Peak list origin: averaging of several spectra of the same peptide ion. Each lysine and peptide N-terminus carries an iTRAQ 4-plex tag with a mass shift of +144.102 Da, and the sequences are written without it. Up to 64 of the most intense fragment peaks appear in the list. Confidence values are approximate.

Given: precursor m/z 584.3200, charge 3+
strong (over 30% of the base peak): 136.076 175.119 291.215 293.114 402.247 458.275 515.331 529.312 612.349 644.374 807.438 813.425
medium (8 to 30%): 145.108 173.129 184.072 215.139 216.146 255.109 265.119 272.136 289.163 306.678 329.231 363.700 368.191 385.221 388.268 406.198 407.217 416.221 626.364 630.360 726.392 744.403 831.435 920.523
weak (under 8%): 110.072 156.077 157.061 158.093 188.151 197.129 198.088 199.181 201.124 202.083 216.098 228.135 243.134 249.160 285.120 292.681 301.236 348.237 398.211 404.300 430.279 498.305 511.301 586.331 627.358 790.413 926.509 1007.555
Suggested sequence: ALEATNSLYEIINR (secure, 99%)
Chemical formula: C74[13C]3H127N20[15N]O25 | Bond coverage: 13 of 13
Matched peaks:
136.076 → imm(Y)
145.108 → cleaved tag
158.093 → y1-NH3
173.129 → internal SL-CO
175.119 → y1
184.072 → internal NS-H2O
188.151 → a1
198.088 → internal TN-H2O
201.124 → internal SL
202.083 → internal NS
215.139 → internal LE-CO
216.098 → internal TN
216.146 → b1
228.135 → internal IN
243.134 → internal LE
265.119 → internal YE-CO
272.136 → y2-NH3
289.163 → y2
293.114 → internal YE
301.236 → a2
329.231 → b2
385.221 → y3-NH3
402.247 → y3
406.198 → internal LYE
416.221 → internal TNSL
430.279 → a3
458.275 → b3
498.305 → y4-NH3
511.301 → b4-H2O
515.331 → y4
529.312 → b4
612.349 → b5-H2O
626.364 → y5-H2O
627.358 → y5-H2O 13C
630.360 → b5
644.374 → y5
726.392 → b6-H2O
744.403 → b6
790.413 → y6-NH3
807.438 → y6
813.425 → b7-H2O
831.435 → b7
920.523 → y7
926.509 → b8-H2O
1007.555 → y8

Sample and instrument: Organism: Plasmodium falciparum. Ions fragmented via HCD.